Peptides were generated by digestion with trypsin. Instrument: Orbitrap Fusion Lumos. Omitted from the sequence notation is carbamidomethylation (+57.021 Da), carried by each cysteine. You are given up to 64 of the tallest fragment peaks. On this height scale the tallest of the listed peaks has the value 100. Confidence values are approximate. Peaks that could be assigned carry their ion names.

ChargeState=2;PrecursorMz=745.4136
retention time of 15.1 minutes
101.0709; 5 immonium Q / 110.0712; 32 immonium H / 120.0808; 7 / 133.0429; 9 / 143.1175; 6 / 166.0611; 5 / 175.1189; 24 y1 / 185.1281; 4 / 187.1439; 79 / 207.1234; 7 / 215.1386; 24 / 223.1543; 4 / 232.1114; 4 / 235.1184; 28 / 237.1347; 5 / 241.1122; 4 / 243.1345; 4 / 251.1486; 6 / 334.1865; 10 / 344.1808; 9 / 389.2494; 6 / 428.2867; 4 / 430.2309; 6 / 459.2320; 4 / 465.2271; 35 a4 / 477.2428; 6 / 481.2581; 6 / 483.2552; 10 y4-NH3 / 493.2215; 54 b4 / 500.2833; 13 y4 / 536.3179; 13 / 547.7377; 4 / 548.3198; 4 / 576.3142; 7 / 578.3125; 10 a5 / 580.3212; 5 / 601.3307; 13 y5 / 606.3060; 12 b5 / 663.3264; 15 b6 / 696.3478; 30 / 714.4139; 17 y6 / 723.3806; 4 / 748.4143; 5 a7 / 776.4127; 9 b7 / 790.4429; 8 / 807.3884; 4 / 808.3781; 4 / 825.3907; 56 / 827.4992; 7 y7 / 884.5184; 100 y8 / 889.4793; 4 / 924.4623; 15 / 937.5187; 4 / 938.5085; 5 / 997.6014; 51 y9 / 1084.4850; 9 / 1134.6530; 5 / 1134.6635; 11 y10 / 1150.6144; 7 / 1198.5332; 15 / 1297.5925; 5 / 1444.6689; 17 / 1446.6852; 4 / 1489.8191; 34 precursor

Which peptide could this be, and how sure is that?
[Gln->pyro-Glu]-QLMHLGLLTPVER
Certainty: 0.99
Lower-ranked matches: none close

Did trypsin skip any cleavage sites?
No.